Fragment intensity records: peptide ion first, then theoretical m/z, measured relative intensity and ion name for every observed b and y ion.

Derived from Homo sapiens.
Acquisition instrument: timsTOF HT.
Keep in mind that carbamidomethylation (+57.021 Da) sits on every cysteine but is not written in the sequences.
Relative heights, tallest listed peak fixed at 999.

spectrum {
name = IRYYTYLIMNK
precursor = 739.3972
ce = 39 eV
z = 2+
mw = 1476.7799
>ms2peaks
(261.156 414) (y2)
(392.196 999) (y3)
(697.367 659) (b5)
(860.430 351) (b6)
(973.514 553) (b7)
(1086.598 978) (b8)
(1217.639 553) (b9)
}

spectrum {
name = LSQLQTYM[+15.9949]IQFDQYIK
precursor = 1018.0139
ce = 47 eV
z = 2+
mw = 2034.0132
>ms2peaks
(260.197 335) (y2)
(329.182 582) (b3)
(423.260 367) (y3)
(442.266 522) (b4)
(551.319 509) (y4)
(570.325 564) (b5)
(666.346 999) (y5)
(671.372 564) (b6)
(813.414 692) (y6)
(834.436 321) (b7)
(941.473 445) (y7)
(981.471 275) (b8)
(1054.557 440) (y8)
(1094.555 170) (b9)
(1201.592 211) (y9)
(1222.614 225) (b10)
(1364.656 467) (y10)
(1369.682 174) (b11)
(1465.703 312) (y11)
(1593.762 335) (y12)
}

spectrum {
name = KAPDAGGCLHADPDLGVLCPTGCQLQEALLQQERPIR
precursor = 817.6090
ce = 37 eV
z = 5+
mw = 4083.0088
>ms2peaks
(385.256 333) (y3)
(463.762 125) (y7^2)
(504.240 232) (b10^2)
(540.278 333) (b6)
(541.357 250) (y4)
(612.365 274) (y10^2)
(676.886 363) (y11^2)
(703.312 571) (b14^2)
(740.915 387) (y12^2)
(759.854 428) (b15^2)
(788.365 844) (b16^2)
(797.457 999) (y13^2)
(798.458 274) (y6)
(837.899 363) (b17^2)
(861.487 392) (y14^2)
(894.441 553) (b18^2)
(941.502 547) (y15^2)
(970.013 410) (y16^2)
(974.456 309) (b19^2)
(1007.473 595) (b10)
(1020.536 208) (y17^2)
(1069.063 892) (y18^2)
(1073.506 274) (b21^2)
(1149.078 934) (y19^2)
(1182.032 369) (b23^2)
(1193.537 256) (b12)
(1205.620 321) (y20^2)
}

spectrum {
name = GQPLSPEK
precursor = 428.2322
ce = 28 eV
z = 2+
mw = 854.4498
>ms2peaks
(276.155 62) (y2)
(283.140 25) (b3)
(373.208 567) (y3)
(396.224 14) (b4)
(460.240 539) (y4)
(483.256 54) (b5)
(573.324 256) (y5)
(670.377 999) (y6)
}

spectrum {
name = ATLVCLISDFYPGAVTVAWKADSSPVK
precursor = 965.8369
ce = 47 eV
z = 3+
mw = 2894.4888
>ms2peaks
(286.176 238) (b3)
(343.234 340) (y3)
(385.245 238) (b4)
(430.266 324) (y4)
(517.298 259) (y5)
(544.790 313) (y10^2)
(545.275 286) (b5)
(594.325 308) (y11^2)
(632.325 211) (y6)
(658.359 167) (b6)
(703.362 286) (y7)
(758.412 286) (y15^2)
(771.443 281) (b7)
(806.938 999) (y16^2)
(831.457 248) (y8)
(858.475 292) (b8)
(888.470 281) (y17^2)
(973.502 508) (b9)
(1017.536 130) (y9)
(1019.518 448) (y19^2)
(1063.034 945) (y20^2)
(1088.573 394) (y10)
(1119.576 578) (y21^2)
(1120.571 248) (b10)
(1176.118 400) (y22^2)
(1187.642 259) (y11)
(1256.133 313) (y23^2)
(1288.690 340) (y12)
(1387.758 281) (y13)
(1612.869 275) (y16)
}

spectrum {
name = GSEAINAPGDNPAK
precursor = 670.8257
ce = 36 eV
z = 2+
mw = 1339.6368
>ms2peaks
(274.103 402) (b3)
(315.203 623) (y3)
(345.140 999) (b4)
(429.246 999) (y4)
(458.225 441) (b5)
(601.294 454) (y6)
(643.305 506) (b7)
(698.347 675) (y7)
(769.384 506) (y8)
(883.427 584) (y9)
(996.511 597) (y10)
(1067.548 428) (y11)
}

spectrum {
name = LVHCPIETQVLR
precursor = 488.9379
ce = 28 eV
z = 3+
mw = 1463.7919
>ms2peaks
(387.271 428) (y3)
(510.249 500) (b4)
(515.330 999) (y4)
(607.302 809) (b5)
(616.378 725) (y5)
(720.386 809) (b6)
(745.420 880) (y6)
(849.429 345) (b7)
(955.557 939) (y8)
(1078.535 369) (b9)
}

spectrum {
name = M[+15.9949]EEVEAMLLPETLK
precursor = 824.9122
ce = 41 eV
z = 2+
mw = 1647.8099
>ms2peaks
(277.085 685) (b2)
(361.245 590) (y3)
(406.128 790) (b3)
(505.196 733) (b4)
(587.340 999) (y5)
(634.239 400) (b5)
(700.424 438) (y6)
(705.276 913) (b6)
(813.508 514) (y7)
(836.316 514) (b7)
(944.549 438) (y8)
(949.401 419) (b8)
(1015.586 599) (y9)
(1062.485 371) (b9)
(1144.628 856) (y10)
(1243.697 314) (y11)
(1372.739 333) (y12)
}

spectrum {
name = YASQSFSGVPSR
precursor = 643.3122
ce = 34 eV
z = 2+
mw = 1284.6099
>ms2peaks
(235.108 495) (b2)
(322.140 532) (b3)
(359.204 843) (y3)
(450.198 760) (b4)
(458.272 522) (y4)
(515.294 477) (y5)
(602.326 935) (y6)
(684.299 247) (b6)
(749.394 568) (y7)
(828.352 302) (b8)
(836.426 999) (y8)
(927.421 312) (b9)
(964.485 742) (y9)
(1051.517 358) (y10)
(1122.554 422) (y11)
}

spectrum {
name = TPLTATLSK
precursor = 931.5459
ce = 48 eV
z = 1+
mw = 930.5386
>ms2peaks
(448.277 999) (y4)
(484.277 833) (b5)
(585.324 406) (b6)
(620.361 718) (y6)
(698.408 614) (b7)
(733.445 614) (y7)
(785.440 479) (b8)
}

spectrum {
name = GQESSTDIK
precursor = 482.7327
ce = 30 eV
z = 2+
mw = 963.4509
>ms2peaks
(260.197 999) (y2)
(375.224 336) (y3)
(476.271 400) (y4)
(563.304 436) (y5)
(650.336 926) (y6)
(779.378 863) (y7)
}

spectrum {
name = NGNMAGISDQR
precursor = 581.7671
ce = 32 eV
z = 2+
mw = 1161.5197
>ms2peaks
(505.237 449) (y4)
(618.321 854) (y5)
(675.342 999) (y6)
(746.379 695) (y7)
(877.420 536) (y8)
(991.463 594) (y9)
}

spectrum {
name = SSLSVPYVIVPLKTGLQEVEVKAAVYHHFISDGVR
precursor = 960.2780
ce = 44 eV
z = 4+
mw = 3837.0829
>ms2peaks
(288.155 315) (b3)
(331.209 315) (y3)
(375.187 999) (b4)
(465.743 249) (y8^2)
(474.256 231) (b5)
(533.268 81) (y5)
(571.309 238) (b6)
(615.804 231) (y10^2)
(646.352 158) (y6)
(700.857 270) (y12^2)
(734.372 231) (b7)
(771.451 242) (b15^2)
(793.420 228) (y7)
(800.423 249) (y14^2)
(849.957 284) (y15^2)
(892.022 277) (b17^2)
(914.479 330) (y16^2)
(930.479 315) (y8)
(946.524 130) (b9)
(956.543 319) (b18^2)
(964.013 322) (y17^2)
(1028.534 179) (y18^2)
(1045.593 161) (b10)
(1067.538 165) (y9)
(1092.563 102) (y19^2)
(1149.105 175) (y20^2)
(1177.616 235) (y21^2)
(1219.699 238) (b23^2)
(1228.140 182) (y22^2)
(1230.601 112) (y10)
(1292.188 175) (y23^2)
(1397.256 182) (y25^2)
(1400.707 172) (y12)
(1446.790 147) (y26^2)
(1454.813 358) (b27^2)
(1503.332 168) (y27^2)
}

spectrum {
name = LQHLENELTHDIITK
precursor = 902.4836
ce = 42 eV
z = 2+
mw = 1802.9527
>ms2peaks
(242.150 196) (b2)
(248.160 684) (y2)
(361.245 760) (y3)
(379.209 999) (b3)
(474.329 433) (y4)
(492.293 690) (b4)
(589.356 389) (y5)
(621.336 564) (b5)
(726.414 673) (y6)
(735.378 279) (b6)
(827.462 447) (y7)
(864.421 346) (b7)
(940.546 279) (y8)
(977.505 360) (b8)
(1069.589 135) (y9)
(1078.553 220) (b9)
(1183.632 84) (y10)
(1215.612 44) (b10)
(1312.674 285) (y11)
(1330.639 141) (b11)
(1425.758 279) (y12)
(1443.723 112) (b12)
(1556.807 89) (b13)
(1562.817 50) (y13)
(1657.854 52) (b14)
}